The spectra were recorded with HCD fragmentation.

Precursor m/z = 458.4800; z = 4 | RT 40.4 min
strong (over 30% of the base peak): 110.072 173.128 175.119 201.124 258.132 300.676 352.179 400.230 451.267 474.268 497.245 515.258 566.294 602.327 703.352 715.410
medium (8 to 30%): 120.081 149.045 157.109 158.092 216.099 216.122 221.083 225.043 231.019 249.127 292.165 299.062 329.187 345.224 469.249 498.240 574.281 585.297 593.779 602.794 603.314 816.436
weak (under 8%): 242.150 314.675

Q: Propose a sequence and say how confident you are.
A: RKDDLGDTNLHDYLR (good, 90%)

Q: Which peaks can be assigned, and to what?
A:
110.07 → imm. H
157.11 → y1-H2O
158.09 → y1-NH3
175.12 → y1
216.10 → TN internal
249.13 → b4-H2O++
258.13 → b4++
314.68 → b5++
352.18 → y5++
400.23 → b3
451.27 → y3
497.25 → b4-H2O
515.26 → b4
566.29 → y4
593.78 → y10-NH3++
703.35 → y5
816.44 → y6

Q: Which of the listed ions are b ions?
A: b3, b4 and b5.